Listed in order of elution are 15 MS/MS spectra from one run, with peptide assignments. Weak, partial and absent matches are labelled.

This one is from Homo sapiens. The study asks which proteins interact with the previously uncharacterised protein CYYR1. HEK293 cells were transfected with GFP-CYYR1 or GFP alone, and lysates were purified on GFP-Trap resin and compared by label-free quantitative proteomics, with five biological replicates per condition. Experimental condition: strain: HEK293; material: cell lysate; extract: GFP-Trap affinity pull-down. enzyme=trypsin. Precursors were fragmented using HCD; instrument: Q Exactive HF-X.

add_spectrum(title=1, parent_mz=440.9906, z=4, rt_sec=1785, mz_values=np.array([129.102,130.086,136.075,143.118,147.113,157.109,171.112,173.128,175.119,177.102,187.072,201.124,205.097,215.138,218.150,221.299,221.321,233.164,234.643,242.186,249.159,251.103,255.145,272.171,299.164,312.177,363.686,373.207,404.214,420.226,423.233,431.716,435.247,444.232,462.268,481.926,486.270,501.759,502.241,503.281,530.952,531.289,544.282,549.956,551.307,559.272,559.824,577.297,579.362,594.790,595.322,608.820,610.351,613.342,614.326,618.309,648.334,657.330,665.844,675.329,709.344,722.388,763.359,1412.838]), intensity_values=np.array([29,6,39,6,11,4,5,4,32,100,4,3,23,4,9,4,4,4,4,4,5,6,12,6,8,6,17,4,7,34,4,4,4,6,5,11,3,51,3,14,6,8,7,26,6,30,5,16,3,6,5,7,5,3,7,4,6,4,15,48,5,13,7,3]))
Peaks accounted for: 175.119 y1+, 312.177 y2+, 234.643 y3++, 299.164 y4++, 363.686 y5++, 420.226 y6++, 544.282 y13+++, 242.186 b2+, 462.268 b4+, 577.297 b5+, 157.109 y1-H2O+, 709.344 y5-NH3+, 136.075 imm Y
Putative peptide: KLYGDVPFIEERHR as its M+2 isotope
Assignment confidence: 99%
Mods: none
Calculated monoisotopic mass: 1757.9213 Da
From protein: CTP synthase 2 (CTPS2, Q9NRF8)
Residues: 466-479

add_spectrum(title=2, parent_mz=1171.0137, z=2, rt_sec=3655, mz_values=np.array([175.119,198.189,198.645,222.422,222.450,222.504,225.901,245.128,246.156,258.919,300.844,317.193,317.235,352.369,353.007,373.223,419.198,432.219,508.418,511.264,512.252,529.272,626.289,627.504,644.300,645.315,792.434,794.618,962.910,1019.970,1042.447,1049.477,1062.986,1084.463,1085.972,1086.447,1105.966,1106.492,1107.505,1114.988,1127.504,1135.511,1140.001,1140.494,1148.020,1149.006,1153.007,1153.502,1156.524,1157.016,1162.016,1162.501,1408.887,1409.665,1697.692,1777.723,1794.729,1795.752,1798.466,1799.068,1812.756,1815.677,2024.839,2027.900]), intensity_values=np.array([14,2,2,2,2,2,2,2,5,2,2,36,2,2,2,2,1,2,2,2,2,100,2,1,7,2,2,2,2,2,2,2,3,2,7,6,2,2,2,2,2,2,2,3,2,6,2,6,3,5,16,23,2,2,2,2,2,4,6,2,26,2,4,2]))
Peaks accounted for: 175.119 y1+, 246.156 y2+, 317.193 y3+, 432.219 y4+, 529.272 y5+, 644.300 y6+, 1042.447 y19++, 1085.972 y20++, 1812.756 b17+, 2024.839 b19+, 511.264 y5-H2O+, 626.289 y6-H2O+, 1162.016 prec-H2O++, 1162.501 prec-NH3++, 245.128 int. PF, 373.223 int. PFK
Putative peptide: GISCM(+15.99)NTTLSES(-18.01)PFKCDPDAAR
Assignment confidence: 15%
Other possibilities: GISCM(+15.99)NT(-18.01)TLSESPFKCDPDAAR, probability 5%; GISCM(+15.99)NTT(-18.01)LSESPFKCDPDAAR, probability 5%

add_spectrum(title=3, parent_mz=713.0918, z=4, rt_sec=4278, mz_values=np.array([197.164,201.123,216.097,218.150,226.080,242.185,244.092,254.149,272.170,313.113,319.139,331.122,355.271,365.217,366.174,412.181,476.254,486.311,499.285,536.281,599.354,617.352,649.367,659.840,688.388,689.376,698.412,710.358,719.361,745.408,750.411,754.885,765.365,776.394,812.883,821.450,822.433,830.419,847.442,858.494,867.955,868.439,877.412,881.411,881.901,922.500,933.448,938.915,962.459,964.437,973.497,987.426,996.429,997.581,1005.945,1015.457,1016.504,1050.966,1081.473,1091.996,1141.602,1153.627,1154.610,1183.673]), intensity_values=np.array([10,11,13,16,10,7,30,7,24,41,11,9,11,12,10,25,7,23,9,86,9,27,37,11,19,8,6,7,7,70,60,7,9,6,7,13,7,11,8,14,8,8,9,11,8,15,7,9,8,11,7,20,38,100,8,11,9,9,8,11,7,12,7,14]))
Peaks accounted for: 218.150 y2+, 365.217 y3+, 536.281 y5+, 649.367 y6+, 750.411 y7+, 821.450 y8+, 922.500 y9+, 242.185 b2+, 355.271 b3+, 486.311 b4+, 964.437 b18++, 201.123 y2-NH3+, 1005.945 b19-H2O++, 1091.996 b21-H2O++, 319.139 int. GNF
Putative peptide: KLLMM(+15.99)AGIDDCYT(-18.01)SARGCTATLGNFAK
Assignment confidence: 10%
Other possibilities: KLLMM(+15.99)AGID(-18.01)DCYTSARGCTATLGNFAK, probability 10%; KLLMM(+15.99)AGIDD(-18.01)CYTSARGCTATLGNFAK, probability 10%; KLLMM(+15.99)AGIDDCYTS(-18.01)ARGCTATLGNFAK, probability 10%

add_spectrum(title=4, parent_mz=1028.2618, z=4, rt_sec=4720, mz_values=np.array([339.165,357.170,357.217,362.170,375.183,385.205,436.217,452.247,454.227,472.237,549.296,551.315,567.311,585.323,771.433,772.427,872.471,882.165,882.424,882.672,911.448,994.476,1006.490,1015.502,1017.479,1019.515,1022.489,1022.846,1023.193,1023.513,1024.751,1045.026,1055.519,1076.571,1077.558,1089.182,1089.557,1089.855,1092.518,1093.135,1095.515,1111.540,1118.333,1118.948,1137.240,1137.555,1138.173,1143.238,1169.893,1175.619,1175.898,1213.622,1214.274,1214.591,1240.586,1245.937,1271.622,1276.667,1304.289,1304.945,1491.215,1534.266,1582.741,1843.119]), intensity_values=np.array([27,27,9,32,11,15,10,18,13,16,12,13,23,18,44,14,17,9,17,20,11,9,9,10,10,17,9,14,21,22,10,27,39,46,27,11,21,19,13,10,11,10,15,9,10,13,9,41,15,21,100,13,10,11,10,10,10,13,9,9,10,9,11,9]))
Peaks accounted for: 771.433 y7+, 872.471 y8+, 1076.571 y10+, 1175.619 y11+, 1276.667 y12+, 911.448 y17++, 1045.026 y20++, 1534.266 y29++, 1582.741 y30++, 1055.519 y30+++, 1089.182 y31+++, 1175.898 y33+++, 1213.622 y34+++, 1245.937 y35+++, 375.183 b4+, 472.237 b5+, 585.323 b6+, 357.170 b4-H2O+, 454.227 b5-H2O+, 567.311 b6-H2O+, 362.170 int. PYT, 385.205 int. SSPI, 452.247 int. PISPG
Putative peptide: TVSSPIPYTPS(+79.97)PSSSRPISPGLSYASHTVGFTPPTSLTR
Assignment confidence: 35%
Other possibilities: TVSSPIPYTPSPSSSRPIS(+79.97)PGLSYASHTVGFTPPTSLTR, probability 20%; TVSSPIPYT(+79.97)PSPSSSRPISPGLSYASHTVGFTPPTSLTR, probability 10%; TVSSPIPYTPSPS(+79.97)SSRPISPGLSYASHTVGFTPPTSLTR, probability 5%

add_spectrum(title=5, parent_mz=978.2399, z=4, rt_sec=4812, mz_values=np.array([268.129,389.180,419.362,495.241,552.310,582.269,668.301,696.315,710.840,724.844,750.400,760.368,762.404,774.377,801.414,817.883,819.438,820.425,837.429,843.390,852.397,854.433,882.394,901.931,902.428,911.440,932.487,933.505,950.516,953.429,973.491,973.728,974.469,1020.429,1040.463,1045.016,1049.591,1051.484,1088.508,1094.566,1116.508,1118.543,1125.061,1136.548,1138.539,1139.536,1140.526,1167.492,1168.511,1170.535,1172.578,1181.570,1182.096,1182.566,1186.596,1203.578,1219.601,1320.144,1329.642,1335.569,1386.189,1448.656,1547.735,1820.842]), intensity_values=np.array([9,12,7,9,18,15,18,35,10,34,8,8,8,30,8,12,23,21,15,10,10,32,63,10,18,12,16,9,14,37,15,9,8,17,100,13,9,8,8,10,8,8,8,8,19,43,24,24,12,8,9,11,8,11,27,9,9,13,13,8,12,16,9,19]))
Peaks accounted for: 495.241 y5+, 582.269 y6+, 696.315 y7+, 882.394 y8+, 953.429 y9+, 1040.463 y10+, 1139.536 y11+, 1094.566 y22++, 1020.429 b9+, 1167.492 b10+, 668.301 b12++, 724.844 b13++, 1547.735 b14+, 774.377 b14++, 817.883 b15++, 1186.596 b23++, 760.368 y15-H2O++, 1172.578 y24-H2O++, 852.397 b16-H2O++, 901.931 b17-H2O++, 902.428 b17-NH3++, 1320.144 b26-H2O++, 973.491 prec-H2O++++, 973.728 prec-NH3++++, 552.310 int. PKPGTA
Putative peptide: GRSAFQEEDFPALVSSVPKPGTAPTSLVSAWNSSSSSK as its M+1 isotope
Assignment confidence: 90%
Mods: none
Calculated monoisotopic mass: 3907.9228 Da
From protein: E3 ubiquitin-protein ligase ZNF598 (ZNF598, Q86UK7)
Residues: 477-514

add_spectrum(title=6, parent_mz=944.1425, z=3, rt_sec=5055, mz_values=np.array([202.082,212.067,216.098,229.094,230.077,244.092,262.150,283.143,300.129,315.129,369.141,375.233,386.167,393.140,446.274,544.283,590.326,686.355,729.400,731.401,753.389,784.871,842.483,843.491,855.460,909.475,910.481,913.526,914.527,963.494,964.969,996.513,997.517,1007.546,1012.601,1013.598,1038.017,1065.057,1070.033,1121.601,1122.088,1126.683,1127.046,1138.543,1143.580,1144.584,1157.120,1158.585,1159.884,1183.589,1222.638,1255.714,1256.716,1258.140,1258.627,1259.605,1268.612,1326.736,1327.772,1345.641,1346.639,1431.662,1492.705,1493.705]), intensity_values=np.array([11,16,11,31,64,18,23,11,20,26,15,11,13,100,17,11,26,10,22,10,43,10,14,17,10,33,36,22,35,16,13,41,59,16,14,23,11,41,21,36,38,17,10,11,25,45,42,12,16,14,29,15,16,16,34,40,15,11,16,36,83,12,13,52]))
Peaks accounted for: 446.274 y4+, 686.355 y11++, 1007.546 y17++, 1065.057 y18++, 1121.601 y19++, 1157.120 y20++, 1222.638 y21++, 1258.140 y22++, 315.129 b3+, 386.167 b4+, 1143.580 b11+, 544.283 y5-NH3+, 369.141 b4-NH3+, 1183.589 b21-H2O++, 1268.612 b23-H2O++, 1144.584 b11+ isotope
Putative peptide: ANEAMAIDTLLISDELFRHQDVATR as its M+1 isotope
Assignment confidence: 90%
Mods: none
Calculated monoisotopic mass: 2828.4127 Da
From protein: Protein pelota homolog (PELO, Q9BRX2)
Residues: 302-326

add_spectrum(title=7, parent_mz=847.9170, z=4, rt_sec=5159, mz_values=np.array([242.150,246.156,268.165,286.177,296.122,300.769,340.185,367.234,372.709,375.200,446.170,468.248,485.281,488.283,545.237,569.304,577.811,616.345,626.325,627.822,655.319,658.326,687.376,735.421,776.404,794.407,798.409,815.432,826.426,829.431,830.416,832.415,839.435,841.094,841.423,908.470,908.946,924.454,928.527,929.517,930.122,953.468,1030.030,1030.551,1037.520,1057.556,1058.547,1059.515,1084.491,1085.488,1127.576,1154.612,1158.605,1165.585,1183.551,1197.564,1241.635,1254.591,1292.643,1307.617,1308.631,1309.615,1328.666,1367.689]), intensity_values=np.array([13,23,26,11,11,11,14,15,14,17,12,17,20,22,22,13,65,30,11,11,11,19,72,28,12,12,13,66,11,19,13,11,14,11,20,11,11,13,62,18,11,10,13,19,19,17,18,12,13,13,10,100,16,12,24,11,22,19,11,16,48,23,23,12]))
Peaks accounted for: 246.156 y2+, 375.200 y3+, 488.283 y4+, 616.345 y5+, 687.376 y6+, 815.432 y7+, 928.527 y8+, 1057.556 y9+, 1154.612 y10+, 577.811 y10++, 1241.635 y11+, 1328.666 y12+, 446.170 b5+, 545.237 b6+, 658.326 b7+, 1127.576 b11+, 798.409 y7-NH3+, 569.304 y10-NH3++, 924.454 y17-H2O++, 1307.617 y24-H2O++, 242.150 int. LQ, 340.185 int. PEL
Putative peptide: GMEGAVLPVWSAHGEGYVAFSSPELQAQIEAR as its M+2 isotope
Assignment confidence: 90%
Mods: none
Calculated monoisotopic mass: 3385.6401 Da
From protein: Phosphoribosylformylglycinamidine synthase (PFAS, O15067)
Residues: 1221-1252

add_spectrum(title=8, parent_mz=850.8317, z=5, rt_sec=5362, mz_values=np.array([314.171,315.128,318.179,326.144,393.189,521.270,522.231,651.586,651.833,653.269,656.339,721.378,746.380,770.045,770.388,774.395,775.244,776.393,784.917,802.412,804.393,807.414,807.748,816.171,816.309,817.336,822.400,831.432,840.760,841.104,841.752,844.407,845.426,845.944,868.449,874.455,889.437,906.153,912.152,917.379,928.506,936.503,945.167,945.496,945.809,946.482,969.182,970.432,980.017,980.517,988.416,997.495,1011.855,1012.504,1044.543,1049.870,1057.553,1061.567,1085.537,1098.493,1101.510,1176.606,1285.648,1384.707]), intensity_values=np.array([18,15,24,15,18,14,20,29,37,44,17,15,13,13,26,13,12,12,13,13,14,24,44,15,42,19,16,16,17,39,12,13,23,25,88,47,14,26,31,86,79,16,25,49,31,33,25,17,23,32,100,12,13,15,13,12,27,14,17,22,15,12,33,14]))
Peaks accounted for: 393.189 y3+, 522.231 y4+, 653.269 y5+, 917.379 y7+, 988.416 y8+, 1101.510 y9+, 804.393 b13++, 746.380 b18+++, 770.045 b19+++, 807.748 b20+++, 840.760 b21+++, 874.455 b22+++, 912.152 b23+++, 945.167 b24+++, 1011.855 b26+++, 1049.870 b27+++, 997.495 y18-H2O++, 315.128 int. AEN, 945.496 b24+++ isotope
Putative peptide: SPHVFYRHDLINQLQHNHALVTLVAENLATYMESMR as its M+2 isotope
Assignment confidence: 85%
Mods: none
Calculated monoisotopic mass: 4247.1157 Da
From protein: Ubiquitin carboxyl-terminal hydrolase 9X (USP9X, Q93008)
Residues: 593-628

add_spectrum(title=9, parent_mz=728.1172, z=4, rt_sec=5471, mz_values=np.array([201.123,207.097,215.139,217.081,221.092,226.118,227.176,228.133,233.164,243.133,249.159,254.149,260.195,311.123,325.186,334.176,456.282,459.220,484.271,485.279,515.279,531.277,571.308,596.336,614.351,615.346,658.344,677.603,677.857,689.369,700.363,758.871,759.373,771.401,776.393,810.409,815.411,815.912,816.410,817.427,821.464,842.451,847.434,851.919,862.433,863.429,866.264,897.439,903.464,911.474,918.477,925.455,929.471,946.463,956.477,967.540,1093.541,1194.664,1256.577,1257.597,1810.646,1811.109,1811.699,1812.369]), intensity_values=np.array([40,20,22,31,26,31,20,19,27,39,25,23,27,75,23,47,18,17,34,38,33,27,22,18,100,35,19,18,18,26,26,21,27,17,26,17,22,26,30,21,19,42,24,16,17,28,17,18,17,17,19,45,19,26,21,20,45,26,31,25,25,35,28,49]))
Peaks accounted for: 311.123 y2+, 956.477 y7+, 1093.541 y8+, 1256.577 y9+, 758.871 y11++, 815.411 y12++, 925.455 y14++, 515.279 b5+, 614.351 b6+, 842.451 b8+, 929.471 b9+, 254.149 b3-H2O+, 596.336 b6-H2O+, 911.474 b9-H2O+, 817.427 b15-H2O++, 334.176 int. GYL, 456.282 int. IKDV, 759.373 y11++ isotope, 815.912 y12++ isotope, 816.410 y12++ 2nd isotope
Putative peptide: ASIKDVLDSEGYLLFYHKQFLEYE as its M+2 isotope
Assignment confidence: 90%
Mods: none
Calculated monoisotopic mass: 2906.4378 Da
From protein: Ubiquitin carboxyl-terminal hydrolase 22 (USP22, Q9UPT9)
Residues: 502-525

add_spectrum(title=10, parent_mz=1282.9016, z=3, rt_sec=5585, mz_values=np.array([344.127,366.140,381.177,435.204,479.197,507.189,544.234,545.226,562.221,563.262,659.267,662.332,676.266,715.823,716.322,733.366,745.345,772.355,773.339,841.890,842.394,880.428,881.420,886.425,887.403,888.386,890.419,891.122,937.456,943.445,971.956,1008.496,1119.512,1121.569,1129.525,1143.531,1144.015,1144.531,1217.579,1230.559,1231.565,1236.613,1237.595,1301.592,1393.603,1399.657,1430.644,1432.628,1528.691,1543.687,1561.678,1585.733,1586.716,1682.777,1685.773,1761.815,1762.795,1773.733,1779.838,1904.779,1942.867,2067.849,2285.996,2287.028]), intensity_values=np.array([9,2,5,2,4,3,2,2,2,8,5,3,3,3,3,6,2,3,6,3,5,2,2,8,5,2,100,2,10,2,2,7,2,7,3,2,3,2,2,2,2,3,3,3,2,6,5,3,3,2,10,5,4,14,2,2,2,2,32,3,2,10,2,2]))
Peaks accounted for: 435.204 y3+, 563.262 y5+, 662.332 y6+, 733.366 y7+, 880.428 y8+, 937.456 y9+, 1008.496 y10+, 1121.569 y11+, 1236.613 y12+, 1399.657 y13+, 1528.691 y14+, 1585.733 y15+, 1682.777 y16+, 841.890 y16++, 1779.838 y17+, 890.419 y17++, 1942.867 y18+, 971.956 y18++, 2285.996 y21+, 1143.531 y21++, 1561.678 b17+, 1773.733 b19+, 1904.779 b20+, 2067.849 b21+, 1761.815 y17-H2O+, 1762.795 y17-NH3+, 881.420 y17-H2O++, 1543.687 b17-H2O+, 344.127 int. PDM, 381.177 int. PPGE, 507.189 int. PDMY, 659.267 int. PPGEYD, 842.394 y16++ isotope
Putative peptide: ACGKAGCALLGGET(-18.01)AEM(+15.99)PDMYPPGEYDLAGFAVGAMER
Assignment confidence: 15%
Other possibilities: ACGKAGCALLGGE(-18.01)TAEM(+15.99)PDMYPPGEYDLAGFAVGAMER, probability 10%; ACGKAGCALLGGETAE(-18.01)M(+15.99)PDMYPPGEYDLAGFAVGAMER, probability 10%

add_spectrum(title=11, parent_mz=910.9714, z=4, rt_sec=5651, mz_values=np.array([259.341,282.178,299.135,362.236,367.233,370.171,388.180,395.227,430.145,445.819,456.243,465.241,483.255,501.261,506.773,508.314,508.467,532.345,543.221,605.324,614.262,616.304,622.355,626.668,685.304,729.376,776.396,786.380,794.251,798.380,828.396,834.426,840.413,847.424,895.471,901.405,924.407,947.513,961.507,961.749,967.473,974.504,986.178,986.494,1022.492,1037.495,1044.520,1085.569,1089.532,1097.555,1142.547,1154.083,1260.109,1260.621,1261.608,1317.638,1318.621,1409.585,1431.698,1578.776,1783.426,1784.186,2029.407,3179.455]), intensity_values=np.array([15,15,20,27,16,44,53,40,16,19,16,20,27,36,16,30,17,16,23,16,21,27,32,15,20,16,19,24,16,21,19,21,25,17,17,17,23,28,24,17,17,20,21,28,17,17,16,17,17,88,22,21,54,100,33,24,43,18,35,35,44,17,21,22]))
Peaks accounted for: 362.236 y3+, 532.345 y5+, 961.507 y8+, 1318.621 y11+, 1431.698 y12+, 1578.776 y13+, 967.473 y16++, 1097.555 y18++, 1154.083 y19++, 1260.109 y21++, 840.413 y21+++, 986.178 y25+++, 388.180 b5+, 501.261 b6+, 895.471 b10+, 299.135 b4-H2O+, 370.171 b5-H2O+, 483.255 b6-H2O+, 1317.638 b14-NH3+, 282.178 int. ALP, 395.227 int. LPSP, 616.304 int. PYNQL, 1260.621 y21++ isotope
Putative peptide: SSAAALPSPILNPDIPYNQLFINNEWQDAVSKK
Assignment confidence: 90%
Mods: none
Calculated monoisotopic mass: 3639.8573 Da
From protein: Aldehyde dehydrogenase X, mitochondrial (ALDH1B1, P30837)
Residues: 20-52
Specificity: one end was not made by the enzyme

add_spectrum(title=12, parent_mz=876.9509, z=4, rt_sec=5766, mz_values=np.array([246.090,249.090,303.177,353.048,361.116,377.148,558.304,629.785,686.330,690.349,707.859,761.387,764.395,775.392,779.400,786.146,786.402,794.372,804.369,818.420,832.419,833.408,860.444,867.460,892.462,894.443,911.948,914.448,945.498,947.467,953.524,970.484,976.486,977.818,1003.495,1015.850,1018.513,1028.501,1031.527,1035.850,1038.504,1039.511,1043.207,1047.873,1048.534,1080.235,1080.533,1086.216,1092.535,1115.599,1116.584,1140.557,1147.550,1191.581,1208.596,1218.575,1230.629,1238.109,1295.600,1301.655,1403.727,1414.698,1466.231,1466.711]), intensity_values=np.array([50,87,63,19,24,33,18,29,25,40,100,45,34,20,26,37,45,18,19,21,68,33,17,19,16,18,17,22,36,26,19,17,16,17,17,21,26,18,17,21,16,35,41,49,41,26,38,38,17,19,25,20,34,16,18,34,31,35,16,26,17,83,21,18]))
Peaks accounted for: 303.177 y2+, 690.349 y6+, 761.387 y7+, 832.419 y8+, 945.498 y9+, 1115.599 y11+, 558.304 y11++, 1230.629 y12+, 1301.655 y13+, 775.392 y15++, 860.444 y17++, 911.948 y18++, 1208.596 y24++, 1043.207 y31+++, 249.090 b2+, 377.148 b3+, 1414.698 y28-H2O++
Putative peptide: TM(+15.99)QPLAVLAFHSAAVQCVAFTADGLLAAGSKDQR as its M+1 isotope
Assignment confidence: 85%
Mods: oxidation on M2
Calculated monoisotopic mass: 3502.7701 Da
From protein: Guanine nucleotide-binding protein subunit beta-like protein 1 (GNB1L, Q9BYB4)
Residues: 284-317

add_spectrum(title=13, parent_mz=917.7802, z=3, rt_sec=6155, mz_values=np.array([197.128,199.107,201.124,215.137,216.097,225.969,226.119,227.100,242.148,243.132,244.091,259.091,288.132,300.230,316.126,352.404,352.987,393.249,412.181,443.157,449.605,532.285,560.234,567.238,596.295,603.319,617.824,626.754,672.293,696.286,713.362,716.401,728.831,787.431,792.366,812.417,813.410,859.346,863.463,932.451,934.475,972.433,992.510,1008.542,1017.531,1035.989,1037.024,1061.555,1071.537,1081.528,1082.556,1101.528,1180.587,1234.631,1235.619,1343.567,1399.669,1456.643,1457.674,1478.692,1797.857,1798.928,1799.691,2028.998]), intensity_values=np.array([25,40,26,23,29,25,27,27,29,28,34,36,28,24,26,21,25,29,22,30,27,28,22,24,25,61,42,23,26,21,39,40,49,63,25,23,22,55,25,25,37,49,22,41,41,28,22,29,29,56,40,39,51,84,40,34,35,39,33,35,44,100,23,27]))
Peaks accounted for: 393.249 y3+, 197.128 y3++, 1008.542 y9+, 1234.631 y11+, 617.824 y11++, 1478.692 y13+, 259.091 b2+, 560.234 b5+, 443.157 b4-H2O+
Putative peptide: EEMAVAADAATLVDEPESMVNLAFVK as its M+1 isotope
Assignment confidence: 60%

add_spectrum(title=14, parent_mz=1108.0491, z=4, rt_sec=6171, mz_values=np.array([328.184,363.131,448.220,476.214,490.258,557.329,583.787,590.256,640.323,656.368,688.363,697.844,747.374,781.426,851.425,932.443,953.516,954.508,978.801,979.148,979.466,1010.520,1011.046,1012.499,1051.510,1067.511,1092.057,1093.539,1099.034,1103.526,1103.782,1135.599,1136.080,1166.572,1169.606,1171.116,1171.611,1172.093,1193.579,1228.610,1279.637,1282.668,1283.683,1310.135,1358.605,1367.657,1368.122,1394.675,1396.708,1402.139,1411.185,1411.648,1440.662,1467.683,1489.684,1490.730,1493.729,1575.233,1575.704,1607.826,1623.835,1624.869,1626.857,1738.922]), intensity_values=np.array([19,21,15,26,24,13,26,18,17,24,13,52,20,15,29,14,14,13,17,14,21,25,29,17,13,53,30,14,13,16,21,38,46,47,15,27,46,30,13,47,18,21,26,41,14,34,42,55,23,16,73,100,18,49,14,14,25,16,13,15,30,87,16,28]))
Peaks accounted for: 490.258 y5+, 656.368 y13++, 781.426 y15++, 953.516 y18++, 1010.520 y19++, 1092.057 y20++, 1135.599 y21++, 1171.116 y22++, 1228.610 y23++, 1310.135 y24++, 1367.657 y25++, 1411.185 y26++, 1467.683 y27++, 978.801 y27+++, 557.329 b5+, 688.363 b6+, 851.425 b7+, 1067.511 b9+, 1166.572 b10+, 583.787 b10++, 1279.637 b11+, 640.323 b11++, 1394.675 b12+, 697.844 b12++, 1493.729 b13+, 747.374 b13++, 1402.139 y26-H2O++, 328.184 int. VLD, 1171.611 y22++ isotope
Putative peptide: KSLIDMYSEVLDVLSDYDASYNTQDHLPRVVVVGDQSAGK as its M+2 isotope
Assignment confidence: 90%
Mods: none
Calculated monoisotopic mass: 4426.1639 Da
From protein: Dynamin-like GTPase OPA1, mitochondrial (OPA1, O60313)
Residues: 262-301

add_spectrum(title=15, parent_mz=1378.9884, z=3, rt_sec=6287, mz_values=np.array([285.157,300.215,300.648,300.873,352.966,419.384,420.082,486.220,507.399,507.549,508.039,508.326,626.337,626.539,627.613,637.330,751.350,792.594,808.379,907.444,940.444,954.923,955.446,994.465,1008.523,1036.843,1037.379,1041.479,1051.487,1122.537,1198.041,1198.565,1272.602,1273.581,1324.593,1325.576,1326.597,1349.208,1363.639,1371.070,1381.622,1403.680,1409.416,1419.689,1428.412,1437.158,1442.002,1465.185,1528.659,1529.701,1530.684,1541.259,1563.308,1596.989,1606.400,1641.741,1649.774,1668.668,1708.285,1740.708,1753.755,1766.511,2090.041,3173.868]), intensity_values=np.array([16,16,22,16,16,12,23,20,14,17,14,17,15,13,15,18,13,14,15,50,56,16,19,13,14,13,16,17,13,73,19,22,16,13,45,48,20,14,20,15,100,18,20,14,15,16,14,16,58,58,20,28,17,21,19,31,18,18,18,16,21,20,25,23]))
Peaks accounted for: 940.444 y8+, 1041.479 y9+, 1324.593 y12+, 1381.622 y13+, 1528.659 y14+, 1641.741 y15+, 486.220 b4+, 751.350 b7+, 808.379 b8+, 907.444 b9+, 994.465 b10+, 1051.487 b11+, 1122.537 b12+, 1363.639 y13-H2O+
Putative peptide: LQEDPPAGVSGAPSENNIM(+15.99)VWNAVIFGPEGTPFEDGTFK as its M+1 isotope
Assignment confidence: 75%
Other possibilities: LQEDPPAGVSGAPSENN(+0.98)IM(+15.99)VWNAVIFGPEGTPFEDGTFK, probability 5%; LQEDPPAGVSGAPSEN(+0.98)NIM(+15.99)VWNAVIFGPEGTPFEDGTFK, probability 5%
From protein: Ubiquitin-conjugating enzyme E2 A (UBE2A, P49459)
Residues: 16-54